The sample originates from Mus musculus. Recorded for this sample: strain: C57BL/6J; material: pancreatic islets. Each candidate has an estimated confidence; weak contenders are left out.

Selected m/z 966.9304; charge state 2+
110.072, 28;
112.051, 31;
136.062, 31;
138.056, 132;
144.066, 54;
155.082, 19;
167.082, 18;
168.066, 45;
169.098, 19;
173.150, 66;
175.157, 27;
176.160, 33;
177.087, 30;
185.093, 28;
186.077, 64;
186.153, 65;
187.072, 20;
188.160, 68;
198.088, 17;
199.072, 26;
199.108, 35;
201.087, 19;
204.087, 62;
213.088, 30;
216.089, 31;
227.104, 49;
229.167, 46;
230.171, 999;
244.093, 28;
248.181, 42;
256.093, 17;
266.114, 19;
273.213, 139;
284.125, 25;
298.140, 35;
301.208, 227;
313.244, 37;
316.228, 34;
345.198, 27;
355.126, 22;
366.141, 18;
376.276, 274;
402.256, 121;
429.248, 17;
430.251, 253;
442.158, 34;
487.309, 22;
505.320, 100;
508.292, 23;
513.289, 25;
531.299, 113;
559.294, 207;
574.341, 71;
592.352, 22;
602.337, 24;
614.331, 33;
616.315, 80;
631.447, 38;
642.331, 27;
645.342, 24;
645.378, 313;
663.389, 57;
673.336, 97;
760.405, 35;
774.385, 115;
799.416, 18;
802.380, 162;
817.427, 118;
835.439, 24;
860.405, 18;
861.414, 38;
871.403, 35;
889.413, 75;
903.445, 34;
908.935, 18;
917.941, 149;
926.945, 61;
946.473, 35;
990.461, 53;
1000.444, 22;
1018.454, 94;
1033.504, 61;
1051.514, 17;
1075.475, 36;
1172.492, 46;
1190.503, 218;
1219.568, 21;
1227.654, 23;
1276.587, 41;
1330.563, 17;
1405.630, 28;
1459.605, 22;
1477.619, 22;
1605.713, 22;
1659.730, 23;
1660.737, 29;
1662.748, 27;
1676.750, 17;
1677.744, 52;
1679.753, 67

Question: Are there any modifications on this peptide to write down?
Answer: Yes, it bears a TMT 6/10/11-plex tag on the N-terminus, phosphorylation on S12 and a TMT 6/10/11-plex tag on K14.

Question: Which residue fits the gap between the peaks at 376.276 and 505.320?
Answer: A residue mass of 129.043, that of glutamate (E), matches the observed gap of 129.044.

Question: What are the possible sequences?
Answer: (+229.16)-AEEGGESEGDAS(+79.97)EK(+229.16)
Confidence: 0.99

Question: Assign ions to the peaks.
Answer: 187.07 is int. EG, 230.17 is tag ion, 244.09 is int. EGG, 273.21 is a1, 301.21 is b1, 376.28 is y1, 402.26 is a2, 430.25 is b2, 487.31 is y2-18, 505.32 is y2, 531.30 is a3, 559.29 is b3, 574.34 is y3-98, 616.32 is b4, 645.34 is a5, 645.38 is y4-98, 673.34 is b5, 760.41 is y5-98, 774.39 is a6, 802.38 is b6, 817.43 is y6-98, 861.41 is a7, 871.40 is b7-18, 889.41 is b7, 917.94 is precursor-98^2, 946.47 is y7-98, 990.46 is a8, 1000.44 is b8-18, 1018.45 is b8, 1033.50 is y8-98, 1075.48 is b9, 1172.49 is b10-18, 1190.50 is b10, 1219.57 is y10-98, 1276.59 is y11-98, 1330.56 is b12-98, 1405.63 is y12-98, 1459.61 is b13-98

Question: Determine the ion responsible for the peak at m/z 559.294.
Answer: m/z 559.294 = b3; the first 3 residues (AEE), charge 1+.